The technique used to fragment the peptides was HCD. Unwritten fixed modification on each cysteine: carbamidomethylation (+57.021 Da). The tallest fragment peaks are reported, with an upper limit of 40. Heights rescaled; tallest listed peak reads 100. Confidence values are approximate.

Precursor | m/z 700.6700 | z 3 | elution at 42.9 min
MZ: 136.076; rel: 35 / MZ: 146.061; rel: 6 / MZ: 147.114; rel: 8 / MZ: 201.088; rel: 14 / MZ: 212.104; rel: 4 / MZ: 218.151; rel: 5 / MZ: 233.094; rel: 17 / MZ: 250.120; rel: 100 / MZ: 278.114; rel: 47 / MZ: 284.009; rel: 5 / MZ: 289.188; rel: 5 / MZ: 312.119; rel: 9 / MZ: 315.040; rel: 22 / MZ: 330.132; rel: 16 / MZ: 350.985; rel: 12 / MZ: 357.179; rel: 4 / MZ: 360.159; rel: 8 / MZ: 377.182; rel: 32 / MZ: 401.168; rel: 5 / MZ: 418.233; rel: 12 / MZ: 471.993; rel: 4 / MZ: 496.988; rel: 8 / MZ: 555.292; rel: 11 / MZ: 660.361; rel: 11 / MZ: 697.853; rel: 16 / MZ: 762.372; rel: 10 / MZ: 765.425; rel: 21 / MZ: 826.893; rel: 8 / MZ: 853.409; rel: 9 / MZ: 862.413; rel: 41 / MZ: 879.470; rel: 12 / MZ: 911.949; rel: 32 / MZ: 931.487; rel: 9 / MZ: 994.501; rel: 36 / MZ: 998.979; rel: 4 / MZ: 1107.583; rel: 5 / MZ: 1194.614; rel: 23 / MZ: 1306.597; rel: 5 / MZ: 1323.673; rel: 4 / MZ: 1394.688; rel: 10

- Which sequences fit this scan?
  1. NYVAEQ[Deamidated]AESIDNPLHEAAK: 99%

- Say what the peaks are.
  y1+	147.114
y2+	218.151
y3+	289.188
y4+	418.233
y5+	555.292
y7+	765.425
y8+	879.470
y9+	994.501
y10+	1107.583
y11+	1194.614
y12+	1323.673
y13+	1394.688
y13++	697.853
y14++	762.372
y15++	826.893
y16++	862.413
y17++	911.949
b2+	278.114
b3+	377.182
y16-H2O++	853.409
b3-NH3+	360.159
a2+	250.120
int AE	201.088
int NP	212.104
int AEQ[Deamidated]-H2O	312.119
int AEQ[Deamidated]	330.132
int AEQ[Deamidated]A	401.168
imm(Y)	136.076